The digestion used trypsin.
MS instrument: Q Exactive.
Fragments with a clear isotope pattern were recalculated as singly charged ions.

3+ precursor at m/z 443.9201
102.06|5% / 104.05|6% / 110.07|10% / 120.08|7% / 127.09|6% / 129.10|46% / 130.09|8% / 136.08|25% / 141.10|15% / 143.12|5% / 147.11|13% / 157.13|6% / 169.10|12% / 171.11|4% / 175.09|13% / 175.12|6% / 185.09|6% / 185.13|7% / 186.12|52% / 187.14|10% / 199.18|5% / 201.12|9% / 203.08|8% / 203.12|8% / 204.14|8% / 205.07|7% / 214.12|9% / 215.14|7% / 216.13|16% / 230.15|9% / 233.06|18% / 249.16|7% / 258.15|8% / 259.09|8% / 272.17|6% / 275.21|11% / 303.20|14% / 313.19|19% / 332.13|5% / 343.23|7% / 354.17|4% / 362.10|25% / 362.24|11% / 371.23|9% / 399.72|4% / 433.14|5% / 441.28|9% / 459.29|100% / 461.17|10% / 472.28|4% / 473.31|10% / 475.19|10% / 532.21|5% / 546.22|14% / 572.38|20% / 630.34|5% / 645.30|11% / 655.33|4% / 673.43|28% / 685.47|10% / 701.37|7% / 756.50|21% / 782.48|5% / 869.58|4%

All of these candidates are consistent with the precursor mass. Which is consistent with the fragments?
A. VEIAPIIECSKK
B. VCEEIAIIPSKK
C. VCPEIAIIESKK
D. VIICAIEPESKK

B, i.e. VCEEIAIIPSKK.

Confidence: 99%
Marked peaks: y1 = 147.11, y2 = 275.21, y3 = 362.24, y4 = 459.29, y4 2+ = 230.15, y5 = 572.38, y6 = 685.47, y6 2+ = 343.23, y7 = 756.50, y8 = 869.58, b2 = 203.08, b3 = 332.13, b4 = 461.17, b6 = 645.30, y1-H2O = 129.10, y1-NH3 = 130.09, y4-H2O = 441.28, a2 = 175.09, int(PSK) = 313.19, int(CEE) = 362.10, int(CEEI) = 475.19, Imm-E = 102.06